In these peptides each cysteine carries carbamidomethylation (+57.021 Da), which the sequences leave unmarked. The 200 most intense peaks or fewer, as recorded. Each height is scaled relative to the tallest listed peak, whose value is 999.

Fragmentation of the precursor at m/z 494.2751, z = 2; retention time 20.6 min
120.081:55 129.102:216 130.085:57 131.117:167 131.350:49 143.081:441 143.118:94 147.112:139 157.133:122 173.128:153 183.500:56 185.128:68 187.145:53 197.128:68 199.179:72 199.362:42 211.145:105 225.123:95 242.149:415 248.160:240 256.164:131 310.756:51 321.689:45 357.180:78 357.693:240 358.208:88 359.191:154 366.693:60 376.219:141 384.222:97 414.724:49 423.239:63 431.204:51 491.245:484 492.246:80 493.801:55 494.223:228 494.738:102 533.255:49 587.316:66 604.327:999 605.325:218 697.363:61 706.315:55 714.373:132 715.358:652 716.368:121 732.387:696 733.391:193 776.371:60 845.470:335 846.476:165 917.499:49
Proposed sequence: AALQIDQTK
Estimated probability: 99%
Modifications: none | Monoisotopic mass: 986.5397 Da | Precursor mass error: -4.1 ppm | Explained intensity: 76% | Bonds covered: 7 of 8 | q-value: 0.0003 | From protein: Signal recognition particle subunit SRP72 (srpa-72, P91240) | Residues: 282-290 | Stretches of unproven order: none
Identified fragments: y5 604.327, y6 732.387, y6-NH3 715.358, y4 491.245, b2 143.081, LQ internal 242.149, y7 845.470, y2 248.160, y6-H2O^2+ 357.693, y5 iso1 605.325, y1-H2O 129.102, y6 iso1 733.391, y7 iso1 846.476, y3-NH3 359.191, y3 376.219, y1 147.112, y6-H2O 714.373, b3 256.164, AL-CO internal 157.133, b4 384.222, y3-H2O 358.208, y4 iso1 492.246, AL internal 185.128, y7^2+ 423.239, y6^2+ 366.693, y1-NH3 130.085, y7-NH3^2+ 414.724

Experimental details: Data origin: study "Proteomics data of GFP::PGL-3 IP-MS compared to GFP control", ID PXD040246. In terms of species, the sample is from Caenorhabditis elegans. Recorded for this sample: material: embryos; treatment: heat stress (26 °C); extract: GFP-Trap immunoprecipitation. Digested with trypsin. Note that the data were acquired on Orbitrap Exploris 480 with HCD fragmentation.